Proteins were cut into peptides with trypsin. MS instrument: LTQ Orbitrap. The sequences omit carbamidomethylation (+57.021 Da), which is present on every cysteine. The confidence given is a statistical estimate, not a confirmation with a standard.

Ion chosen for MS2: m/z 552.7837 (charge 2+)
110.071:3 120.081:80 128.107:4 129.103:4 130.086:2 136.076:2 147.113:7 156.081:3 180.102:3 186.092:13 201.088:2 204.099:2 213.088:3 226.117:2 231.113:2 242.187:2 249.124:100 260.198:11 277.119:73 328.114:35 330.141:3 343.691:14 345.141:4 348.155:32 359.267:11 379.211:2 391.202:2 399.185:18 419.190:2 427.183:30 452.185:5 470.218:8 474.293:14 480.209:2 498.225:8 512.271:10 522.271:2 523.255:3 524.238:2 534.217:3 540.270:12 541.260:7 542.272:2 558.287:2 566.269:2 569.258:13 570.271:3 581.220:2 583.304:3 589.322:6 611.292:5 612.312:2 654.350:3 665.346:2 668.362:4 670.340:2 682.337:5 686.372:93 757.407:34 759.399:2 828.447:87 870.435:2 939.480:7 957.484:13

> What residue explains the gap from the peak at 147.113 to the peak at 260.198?
Observed difference: 113.085. Matching residue: leucine or isoleucine (L/I). Residue mass: 113.084.

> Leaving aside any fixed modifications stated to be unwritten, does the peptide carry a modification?
No.

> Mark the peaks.
y_1	147.113
y_2	260.198
y_3	359.267
y_4	474.293
y_5	589.322
y_6	686.372
y_6²⁺	343.691
y_7	757.407
y_7²⁺	379.211
y_8	828.447
y_9	957.484
b_2	277.119
b_3	348.155
b_4	419.190
y_1-H2O	129.103
y_1-NH3	130.086
y_2-H2O	242.187
y_6-H2O	668.362
y_9-H2O	939.480
b_3-H2O	330.141
b_5-H2O	498.225
a_2	249.124
internal-EA	201.088
internal-PD	213.088
internal-PDD	328.114
internal-PDDV	427.183
internal-PDDVL	540.270
Imm-F	120.081

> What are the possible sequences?
FEAAPDDVLK 0.99

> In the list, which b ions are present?
b2, b3 and b4.

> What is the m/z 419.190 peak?
What appears at m/z 419.190 is b_4, namely the first 4 residues (FEAA), charge 1+.